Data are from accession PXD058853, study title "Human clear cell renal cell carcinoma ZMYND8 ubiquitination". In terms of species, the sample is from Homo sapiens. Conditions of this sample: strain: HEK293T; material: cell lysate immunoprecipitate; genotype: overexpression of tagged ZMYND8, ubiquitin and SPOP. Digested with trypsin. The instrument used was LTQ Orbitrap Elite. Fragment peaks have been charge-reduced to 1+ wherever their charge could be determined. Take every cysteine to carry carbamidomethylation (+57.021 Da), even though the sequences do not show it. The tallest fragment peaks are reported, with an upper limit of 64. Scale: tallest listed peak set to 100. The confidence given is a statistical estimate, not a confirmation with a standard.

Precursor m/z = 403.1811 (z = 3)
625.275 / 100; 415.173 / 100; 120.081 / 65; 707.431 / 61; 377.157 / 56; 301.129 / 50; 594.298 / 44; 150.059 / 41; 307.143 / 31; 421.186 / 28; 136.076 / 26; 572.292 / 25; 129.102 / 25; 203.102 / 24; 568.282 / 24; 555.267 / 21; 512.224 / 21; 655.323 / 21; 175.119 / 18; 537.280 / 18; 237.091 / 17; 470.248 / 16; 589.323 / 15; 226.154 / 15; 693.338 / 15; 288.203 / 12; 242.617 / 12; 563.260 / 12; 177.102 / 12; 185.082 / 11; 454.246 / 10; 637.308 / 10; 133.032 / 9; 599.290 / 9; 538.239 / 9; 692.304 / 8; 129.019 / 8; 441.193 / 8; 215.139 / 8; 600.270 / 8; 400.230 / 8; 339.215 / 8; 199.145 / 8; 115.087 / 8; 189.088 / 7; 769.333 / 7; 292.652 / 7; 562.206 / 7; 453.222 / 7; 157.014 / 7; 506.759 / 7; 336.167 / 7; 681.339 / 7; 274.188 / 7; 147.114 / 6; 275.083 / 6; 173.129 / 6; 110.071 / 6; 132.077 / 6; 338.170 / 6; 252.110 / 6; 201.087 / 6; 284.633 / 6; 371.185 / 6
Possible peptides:
- YHNPAGFNCK	almost certain
PTMs: only the fixed ones; Monoisotopic mass: 1206.5240 Da; Precursor mass error: -2.1 ppm; Share of listed intensity explained: 39%; Cleavages seen: 8 of 9; Taxon: Homo sapiens; Precursor neutral mass: 1206.521 Da; Cleavage: one end was not made by the enzyme
Identified fragments:
625.275 / 100 y5; 415.173 / 100 b3; 120.081 / 65 imm F; 707.431 / 61 unknown; 377.157 / 56 unknown; 301.129 / 50 b2; 594.298 / 44 unknown; 150.059 / 41 unknown; 307.143 / 31 y2; 421.186 / 28 y3; 136.076 / 26 imm Y; 572.292 / 25 unknown; 129.102 / 25 y1-H2O; 203.102 / 24 unknown; 568.282 / 24 unknown; 555.267 / 21 unknown; 512.224 / 21 b4; 655.323 / 21 unknown; 175.119 / 18 unknown; 537.280 / 18 unknown; 237.091 / 17 unknown; 470.248 / 16 unknown; 589.323 / 15 unknown; 226.154 / 15 unknown; 693.338 / 15 unknown; 288.203 / 12 unknown; 242.617 / 12 unknown; 563.260 / 12 unknown; 177.102 / 12 unknown; 185.082 / 11 unknown; 454.246 / 10 unknown; 637.308 / 10 unknown; 133.032 / 9 unknown; 599.290 / 9 unknown; 538.239 / 9 unknown; 692.304 / 8 unknown; 129.019 / 8 unknown; 441.193 / 8 unknown; 215.139 / 8 unknown; 600.270 / 8 unknown; 400.230 / 8 unknown; 339.215 / 8 unknown; 199.145 / 8 unknown; 115.087 / 8 unknown; 189.088 / 7 unknown; 769.333 / 7 unknown; 292.652 / 7 unknown; 562.206 / 7 unknown; 453.222 / 7 unknown; 157.014 / 7 unknown; 506.759 / 7 unknown; 336.167 / 7 unknown; 681.339 / 7 unknown; 274.188 / 7 unknown; 147.114 / 6 y1; 275.083 / 6 unknown; 173.129 / 6 unknown; 110.071 / 6 imm H; 132.077 / 6 unknown; 338.170 / 6 unknown; 252.110 / 6 unknown; 201.087 / 6 unknown; 284.633 / 6 y4²⁺; 371.185 / 6 unknown